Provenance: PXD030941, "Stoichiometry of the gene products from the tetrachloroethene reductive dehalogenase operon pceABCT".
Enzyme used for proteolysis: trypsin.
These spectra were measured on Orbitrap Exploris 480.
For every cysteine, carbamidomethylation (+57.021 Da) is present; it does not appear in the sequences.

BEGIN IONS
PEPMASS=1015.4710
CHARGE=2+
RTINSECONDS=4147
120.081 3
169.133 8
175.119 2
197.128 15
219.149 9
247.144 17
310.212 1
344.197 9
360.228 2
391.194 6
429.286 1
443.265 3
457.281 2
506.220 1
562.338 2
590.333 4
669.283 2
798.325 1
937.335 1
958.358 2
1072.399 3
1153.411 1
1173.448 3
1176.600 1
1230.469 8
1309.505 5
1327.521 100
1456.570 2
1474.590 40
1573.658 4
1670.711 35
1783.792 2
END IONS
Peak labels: 175.119 (y1 +R); 391.194 (y3 +SE); 506.220 (y4 +D); 669.283 (y5 +Y); 798.325 (y6 +E); 958.358 (y7 +C); 1072.399 (y8 +N); 1173.448 (y9 +T); 1230.469 (y10 +G); 1327.521 (y11 +P); 1474.590 (y12 +F); 1573.658 (y13 +V); 1670.711 (y14 +P); 1783.792 (y15 +I); 247.144 (b2 +VF); 360.228 (b3 +I); 457.281 (b4 +P); 1309.505 (y11-H2O); 1456.570 (y12-H2O); 219.149 (a2); 429.286 (a4); 169.133 (int(PV-CO)); 197.128 (int(PV)); 310.212 (int(IPV)); 344.197 (int(PVF)); 120.081 (immonium F)
Likeliest peptide: VFIPVFPGTNCEYDSER (99%)
Modified residues: only the fixed ones; Share of listed intensity explained: 96%; Bonds covered: 14 of 16; Observed mass: 2028.927 Da; Order not fixed by the main ion series: V1-F2, S15-E16